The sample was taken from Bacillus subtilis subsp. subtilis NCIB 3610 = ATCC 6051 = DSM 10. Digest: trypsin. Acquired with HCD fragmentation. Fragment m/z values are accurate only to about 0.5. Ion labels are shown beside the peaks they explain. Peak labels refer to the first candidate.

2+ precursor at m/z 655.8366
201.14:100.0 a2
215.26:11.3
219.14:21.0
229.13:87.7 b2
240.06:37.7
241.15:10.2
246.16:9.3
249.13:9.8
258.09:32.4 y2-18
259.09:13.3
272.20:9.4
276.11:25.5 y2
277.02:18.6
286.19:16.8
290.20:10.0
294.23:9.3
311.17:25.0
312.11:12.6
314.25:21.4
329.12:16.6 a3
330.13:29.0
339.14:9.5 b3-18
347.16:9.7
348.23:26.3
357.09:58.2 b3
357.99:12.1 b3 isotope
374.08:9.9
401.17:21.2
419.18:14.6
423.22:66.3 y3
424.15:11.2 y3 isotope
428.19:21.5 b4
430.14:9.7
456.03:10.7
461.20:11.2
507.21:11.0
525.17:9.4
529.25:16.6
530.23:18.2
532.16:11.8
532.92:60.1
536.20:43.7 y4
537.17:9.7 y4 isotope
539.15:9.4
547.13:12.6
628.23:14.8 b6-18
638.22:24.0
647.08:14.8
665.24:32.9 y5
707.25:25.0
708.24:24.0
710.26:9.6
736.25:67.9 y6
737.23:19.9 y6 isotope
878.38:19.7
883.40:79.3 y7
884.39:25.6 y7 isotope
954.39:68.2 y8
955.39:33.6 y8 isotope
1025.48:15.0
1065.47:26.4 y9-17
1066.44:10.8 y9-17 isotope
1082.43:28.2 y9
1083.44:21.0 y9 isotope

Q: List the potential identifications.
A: {"VEQAFAEIFEK": "high"}

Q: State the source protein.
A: Glycolate oxidase subunit GlcD (glcD, P94535), residues 395 to 405.

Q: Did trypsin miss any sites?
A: None present.

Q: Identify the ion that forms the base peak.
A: m/z 201.14 is assigned as a2, that is, the first 2 residues (VE), charge 1+, minus CO.

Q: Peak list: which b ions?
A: b2, b3 and b4.